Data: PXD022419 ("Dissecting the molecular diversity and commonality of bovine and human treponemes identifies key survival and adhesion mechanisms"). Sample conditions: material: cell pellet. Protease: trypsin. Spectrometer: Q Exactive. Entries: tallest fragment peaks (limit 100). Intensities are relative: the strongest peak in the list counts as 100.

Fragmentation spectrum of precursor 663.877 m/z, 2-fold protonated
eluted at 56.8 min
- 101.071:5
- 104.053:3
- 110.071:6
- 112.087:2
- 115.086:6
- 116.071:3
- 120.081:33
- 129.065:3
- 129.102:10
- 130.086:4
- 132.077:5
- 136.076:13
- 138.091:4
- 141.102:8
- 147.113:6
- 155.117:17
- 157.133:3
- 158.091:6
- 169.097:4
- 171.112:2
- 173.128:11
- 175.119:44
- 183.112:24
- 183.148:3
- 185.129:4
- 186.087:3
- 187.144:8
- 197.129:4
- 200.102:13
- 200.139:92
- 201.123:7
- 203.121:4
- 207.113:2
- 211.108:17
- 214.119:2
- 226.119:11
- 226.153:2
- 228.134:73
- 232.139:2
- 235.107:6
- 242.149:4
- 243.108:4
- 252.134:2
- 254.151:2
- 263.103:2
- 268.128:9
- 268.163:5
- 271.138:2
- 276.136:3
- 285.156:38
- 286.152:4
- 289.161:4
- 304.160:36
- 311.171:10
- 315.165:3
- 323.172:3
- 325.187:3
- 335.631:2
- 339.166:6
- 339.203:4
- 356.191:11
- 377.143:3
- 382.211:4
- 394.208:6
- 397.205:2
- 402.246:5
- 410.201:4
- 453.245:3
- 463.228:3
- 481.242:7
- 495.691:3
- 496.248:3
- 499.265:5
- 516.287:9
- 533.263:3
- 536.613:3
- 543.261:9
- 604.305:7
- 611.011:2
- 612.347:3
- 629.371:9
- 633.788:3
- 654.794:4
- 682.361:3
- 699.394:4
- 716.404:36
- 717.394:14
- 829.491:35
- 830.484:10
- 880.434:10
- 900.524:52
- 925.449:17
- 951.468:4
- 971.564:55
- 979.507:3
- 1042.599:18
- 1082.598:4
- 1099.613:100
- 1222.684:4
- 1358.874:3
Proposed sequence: NLGAAALSLNLNR
Assignment confidence: 99%
Mods: none; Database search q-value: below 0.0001; Protein: Uncharacterized protein (HMPREF9195_01290, A0AA87TF21); Order not fixed by the main ion series: N1-L2
Peaks accounted for:
101.071  int. GA-CO
112.087  immonium R-NH3
129.065  int. GA
157.133  int. AL-CO
158.091  y1-NH3
171.112  int. LG
173.128  int. LS-CO
175.119  y1
183.112  int. LS-H2O
185.129  int. AL
200.102  int. GAA
200.139  a2
201.123  int. LS
211.108  b2-NH3
214.119  int. AAA
228.134  b2
242.149  int. LGA
268.128  b3-NH3
271.138  int. GAAA
285.156  b3
289.161  y2
315.165  int. SLN
339.166  b4-NH3
356.191  b4
402.246  y3
410.201  b5-NH3
481.242  b6-NH3
499.265  y4-NH3
516.287  y4
612.347  y5-NH3
629.371  y5
716.404  y6
829.491  y7
900.524  y8
971.564  y9
1042.599  y10
1082.598  y11-NH3
1099.613  y11